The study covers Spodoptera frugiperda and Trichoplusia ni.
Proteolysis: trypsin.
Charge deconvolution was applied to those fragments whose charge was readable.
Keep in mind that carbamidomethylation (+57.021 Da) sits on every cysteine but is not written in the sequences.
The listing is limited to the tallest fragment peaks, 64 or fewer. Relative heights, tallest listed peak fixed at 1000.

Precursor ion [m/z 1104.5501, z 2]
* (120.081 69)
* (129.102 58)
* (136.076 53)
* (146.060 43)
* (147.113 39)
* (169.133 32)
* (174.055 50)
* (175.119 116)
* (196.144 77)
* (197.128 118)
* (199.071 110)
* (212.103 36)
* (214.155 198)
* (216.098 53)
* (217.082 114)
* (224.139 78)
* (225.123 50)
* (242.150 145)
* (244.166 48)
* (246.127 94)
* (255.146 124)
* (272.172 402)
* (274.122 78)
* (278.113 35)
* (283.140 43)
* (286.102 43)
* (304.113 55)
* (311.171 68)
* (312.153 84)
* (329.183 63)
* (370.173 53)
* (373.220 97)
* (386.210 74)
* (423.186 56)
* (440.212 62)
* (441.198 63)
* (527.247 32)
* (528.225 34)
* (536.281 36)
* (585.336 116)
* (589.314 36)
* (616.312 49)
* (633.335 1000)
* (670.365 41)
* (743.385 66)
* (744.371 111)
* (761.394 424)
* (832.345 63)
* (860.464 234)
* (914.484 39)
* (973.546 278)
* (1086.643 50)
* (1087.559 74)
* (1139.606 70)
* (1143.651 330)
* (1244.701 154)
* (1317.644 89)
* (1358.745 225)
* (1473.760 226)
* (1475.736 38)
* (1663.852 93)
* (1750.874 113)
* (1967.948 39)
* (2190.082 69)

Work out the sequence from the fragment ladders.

From precursor m/z 1104.5501 and charge 2+, the neutral mass comes to 2207.086 Da.

Reading the y ions from the C-terminus, with water plus a proton (19.018) as the start:
y1 175.119: +156.101 = R
y2 272.172: +97.053 = P
y3 373.220: +101.048 = T
y4 536.281: +163.061 = Y
y5 633.335: +97.054 = P
y6 761.394: +128.059 = Q
y7 860.464: +99.070 = V
y8 973.546: +113.082 = L/I
y10 1143.651: +170.105 = possibly A + V, or G + L/I
y11 1244.701: +101.050 = T
y12 1358.745: +114.044 = N
y13 1473.760: +115.015 = D
y14 1663.852: +190.092 = W(+3.99)
y15 1750.874: +87.022 = S
Remaining mass between the last y ion and MH+: 457.22 = residues not identified by this step

b series read N-terminus first; origin at a proton (1.007):
b2 242.150: +241.143 = possibly L/I + Q
b3 329.183: +87.033 = S

Given the precursor mass, the b ion at 329.183 and the y ion at 1750.874 break bonds that are 129.04 apart: E

Result: [241.143]SESW(kyn)DNT[170.105]LVQPYTPR, incomplete where a mass is shown. Mass does not tell L from I, so L stands for either.

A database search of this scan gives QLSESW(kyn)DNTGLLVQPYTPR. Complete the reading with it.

Gap 241.143 -> QL (241.143)
Gap 170.105 -> GL (170.106)
The whole peptide comes to 2207.086 Da, against 2207.086 measured.

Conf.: 90%
Annotated peaks: 175.119 -> y1; 272.172 -> y2; 373.220 -> y3; 536.281 -> y4; 633.335 -> y5; 761.394 -> y6; 860.464 -> y7; 973.546 -> y8; 1143.651 -> y10; 1244.701 -> y11; 1358.745 -> y12; 1473.760 -> y13; 1663.852 -> y14; 1750.874 -> y15; 242.150 -> b2; 329.183 -> b3; 255.146 -> y2-17; 616.312 -> y5-17; 743.385 -> y6-18; 744.371 -> y6-17; 224.139 -> b2-18; 225.123 -> b2-17; 311.171 -> b3-18; 312.153 -> b3-17; 440.212 -> b4-18; 441.198 -> b4-17; 527.247 -> b5-18; 528.225 -> b5-17; 832.345 -> b7-18; 214.155 -> a2; 199.071 -> internal SE-18; 216.098 -> internal NT; 217.082 -> internal SE; 278.113 -> internal SW(kyn); 286.102 -> internal SES-18; 304.113 -> internal SES; 136.076 -> immonium Y